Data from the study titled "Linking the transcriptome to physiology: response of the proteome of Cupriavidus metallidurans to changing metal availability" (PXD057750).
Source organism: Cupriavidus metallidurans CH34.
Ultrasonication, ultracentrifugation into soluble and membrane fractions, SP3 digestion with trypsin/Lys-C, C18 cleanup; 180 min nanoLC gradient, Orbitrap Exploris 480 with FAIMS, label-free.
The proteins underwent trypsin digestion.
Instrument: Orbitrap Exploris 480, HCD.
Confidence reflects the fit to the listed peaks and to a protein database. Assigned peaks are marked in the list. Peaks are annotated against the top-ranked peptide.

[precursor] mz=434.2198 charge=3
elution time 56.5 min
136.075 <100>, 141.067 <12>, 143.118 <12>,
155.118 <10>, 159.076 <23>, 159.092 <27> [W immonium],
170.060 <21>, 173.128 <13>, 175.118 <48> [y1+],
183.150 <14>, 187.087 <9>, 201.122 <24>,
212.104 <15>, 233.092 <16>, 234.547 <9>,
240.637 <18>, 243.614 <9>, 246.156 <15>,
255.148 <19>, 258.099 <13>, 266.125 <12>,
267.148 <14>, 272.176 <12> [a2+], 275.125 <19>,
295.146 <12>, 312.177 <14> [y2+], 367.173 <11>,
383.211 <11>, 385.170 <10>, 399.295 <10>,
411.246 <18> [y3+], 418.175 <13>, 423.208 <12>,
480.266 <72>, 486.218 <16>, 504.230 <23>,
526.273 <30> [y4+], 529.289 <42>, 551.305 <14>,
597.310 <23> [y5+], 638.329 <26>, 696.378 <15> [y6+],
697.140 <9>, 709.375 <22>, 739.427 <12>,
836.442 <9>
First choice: WIASM[Oxidation]VADVHR
Conf.: very strong, 99%
PTMs: oxidation on M5 | Molecular formula: C57H89N17O16S | Theoretical neutral mass: 1299.6394 Da | Mass error: -1.4 ppm | Protein: Fructose-1,6-bisphosphatase class 1 1 (fbp1, Q1LQ15) | Position in protein: 242-252 | Observed mass: 1299.638 Da | Stretches of unproven order: W1-M5